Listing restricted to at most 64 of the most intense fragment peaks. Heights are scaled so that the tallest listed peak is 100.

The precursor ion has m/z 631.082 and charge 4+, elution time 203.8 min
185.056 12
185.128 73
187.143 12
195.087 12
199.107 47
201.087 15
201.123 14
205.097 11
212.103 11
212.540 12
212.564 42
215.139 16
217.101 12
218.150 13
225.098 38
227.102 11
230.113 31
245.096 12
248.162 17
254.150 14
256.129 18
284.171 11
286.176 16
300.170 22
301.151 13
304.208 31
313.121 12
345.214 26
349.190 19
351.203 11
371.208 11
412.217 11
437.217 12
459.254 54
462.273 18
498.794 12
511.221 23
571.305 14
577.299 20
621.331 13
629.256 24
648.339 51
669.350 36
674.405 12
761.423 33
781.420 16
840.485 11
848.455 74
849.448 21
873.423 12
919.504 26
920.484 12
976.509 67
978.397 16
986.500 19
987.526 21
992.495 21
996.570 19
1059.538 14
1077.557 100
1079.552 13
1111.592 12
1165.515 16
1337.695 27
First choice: TPPASLYHGFLPEN[Deamidated]GVLRPEPTK
Confidence: 90%
Chemical formula: C116H177N29O34; Taxon: Callithrix jacchus; Order taken from the database: T1-P2, P3-L11, P12-E13, G15-V16, L17-R18, P19-E20, T22-K23
Peak identities: 199.107: b2; 248.162: y2; 345.214: y3; 349.190: b4-H2O; 371.208: y10^3; 498.794: y9^2; 571.305: y5; 669.350: y12^2; 840.485: y7; 996.570: y9; 1111.592: y10; 1337.695: y12

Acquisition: The study covers Callithrix jacchus and Mus musculus. Recorded for this sample: health: normal; time: adult; extract: postsynaptic density fraction. For digestion, trypsin was used. Data were collected with HCD fragmentation on Q Exactive HF-X.